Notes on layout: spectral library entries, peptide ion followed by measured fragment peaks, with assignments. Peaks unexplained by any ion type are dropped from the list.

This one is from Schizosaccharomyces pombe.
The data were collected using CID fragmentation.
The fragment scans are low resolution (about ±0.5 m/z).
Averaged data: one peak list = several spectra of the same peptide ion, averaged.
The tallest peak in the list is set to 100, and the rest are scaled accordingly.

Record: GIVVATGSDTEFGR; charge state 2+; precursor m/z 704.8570
379.3	19	y3
440.3	13	b5
508.4	10	y4
523.4	17	b6-H2O
541.3	24	b6
580.4	11	b7-H2O
598.4	10	b7
609.3	12	y5
619.9	10	y12^2
685.4	14	b8
695.9	100	precursor-H2O^2
724.4	16	y6
811.4	26	y7
868.4	66	y8
869.4	11	y8 iso1
901.5	8	b10
969.4	48	y9
970.5	9	y9 iso1
1012.5	9	b11-H2O
1030.5	17	b11
1040.5	31	y10
1139.5	12	y11
1177.5	13	b12
Reliability: 0.99